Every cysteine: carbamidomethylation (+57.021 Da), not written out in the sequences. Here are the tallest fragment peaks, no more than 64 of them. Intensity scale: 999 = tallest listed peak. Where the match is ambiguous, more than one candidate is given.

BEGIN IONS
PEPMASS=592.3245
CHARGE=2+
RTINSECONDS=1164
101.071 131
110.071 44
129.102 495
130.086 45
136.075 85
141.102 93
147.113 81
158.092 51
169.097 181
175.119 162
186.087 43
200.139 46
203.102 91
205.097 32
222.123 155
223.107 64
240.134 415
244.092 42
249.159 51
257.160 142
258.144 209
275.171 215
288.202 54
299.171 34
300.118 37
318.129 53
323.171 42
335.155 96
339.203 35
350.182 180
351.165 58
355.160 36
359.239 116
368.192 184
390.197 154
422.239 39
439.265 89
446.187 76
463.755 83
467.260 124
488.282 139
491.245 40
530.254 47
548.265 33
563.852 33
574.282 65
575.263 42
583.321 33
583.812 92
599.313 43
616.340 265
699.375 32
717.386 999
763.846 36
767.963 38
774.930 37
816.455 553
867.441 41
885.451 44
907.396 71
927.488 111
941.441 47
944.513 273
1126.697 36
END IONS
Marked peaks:
- 175.119: y1 +R
- 288.202: y2 +I
- 359.239: y3 +A
- 488.282: y4 +E
- 616.340: y5 +Q
- 717.386: y6 +T
- 816.455: y7 +V
- 944.513: y8 +Q
- 240.134: b2 +[-17.0265]-QK
- 368.192: b3 +Q
- 467.260: b4 +V
- 158.092: y1-NH3
- 599.313: y5-NH3
- 699.375: y6-H2O
- 927.488: y8-NH3
- 463.755: y8-H2O++
- 222.123: b2-H2O
- 223.107: b2-NH3
- 350.182: b3-H2O
- 351.165: b3-NH3
- 439.265: a4
- 583.321: parent-H2O++
- 583.812: parent-NH3++
- 257.160: int(KQ)
- 101.071: immonium Q
Candidate peptides:
1) [-17.0265]-QKQVTQEAIR (0.99)
PTMs: cyclisation to pyroglutamate on the N-terminus; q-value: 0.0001; Protein: Titin (TTN, Q8WZ42); Precursor neutral mass: 1182.634 Da; Residues whose order the peaks leave open: Q1-K2

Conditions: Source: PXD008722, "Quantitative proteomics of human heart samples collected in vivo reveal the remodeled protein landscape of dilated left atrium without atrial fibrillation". The analysed material came from Homo sapiens. Conditions of this sample: material: right atrium biopsy; clinical group: mitral valve regurgitation; fraction: 12. enzyme=trypsin. Instrument: Q Exactive, HCD.